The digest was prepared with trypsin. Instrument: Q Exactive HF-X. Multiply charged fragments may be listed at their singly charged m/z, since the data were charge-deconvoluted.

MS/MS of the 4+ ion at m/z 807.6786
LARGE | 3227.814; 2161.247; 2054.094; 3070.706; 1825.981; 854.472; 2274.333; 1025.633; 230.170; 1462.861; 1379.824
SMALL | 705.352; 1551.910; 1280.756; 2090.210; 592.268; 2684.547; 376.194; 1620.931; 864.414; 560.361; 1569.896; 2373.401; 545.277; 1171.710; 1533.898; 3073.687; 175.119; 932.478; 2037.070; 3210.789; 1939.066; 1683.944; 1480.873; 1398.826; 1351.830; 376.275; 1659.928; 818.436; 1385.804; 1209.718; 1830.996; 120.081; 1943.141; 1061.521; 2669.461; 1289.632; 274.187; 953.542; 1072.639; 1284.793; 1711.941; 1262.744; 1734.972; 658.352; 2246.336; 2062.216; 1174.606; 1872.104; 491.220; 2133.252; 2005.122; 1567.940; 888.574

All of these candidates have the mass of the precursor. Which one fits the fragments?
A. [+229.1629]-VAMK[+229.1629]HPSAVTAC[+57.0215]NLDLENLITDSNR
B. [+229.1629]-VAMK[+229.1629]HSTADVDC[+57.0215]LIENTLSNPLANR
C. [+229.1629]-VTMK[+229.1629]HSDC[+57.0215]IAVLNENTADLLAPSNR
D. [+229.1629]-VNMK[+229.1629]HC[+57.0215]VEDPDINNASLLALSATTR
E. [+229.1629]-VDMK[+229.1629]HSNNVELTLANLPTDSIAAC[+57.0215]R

The peptide is [+229.1629]-VAMK[+229.1629]HPSAVTAC[+57.0215]NLDLENLITDSNR (A). The b and y ion matches total 21 for A, 3 for B, 2 for C, 1 for D and 1 for E.

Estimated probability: 99%
Matched peaks: y1 = 175.12, cleaved tag = 230.17, y3 = 376.19, y4 = 491.22, y5 = 592.27, y6 = 705.35, y7 = 818.44, b4 = 888.57, y8 = 932.48, b5 = 1025.63, y9 = 1061.52, y10 = 1174.61, b7 = 1209.72, b8-H2O = 1262.74, b8 = 1280.76, y11 = 1289.63, a9 = 1351.83, b9 = 1379.82, b10-H2O = 1462.86, b10 = 1480.87, b11-H2O = 1533.90, b11 = 1551.91, a12 = 1683.94, b12 = 1711.94, b13 = 1825.98, b14 = 1939.07, b15-NH3 = 2037.07, b15 = 2054.09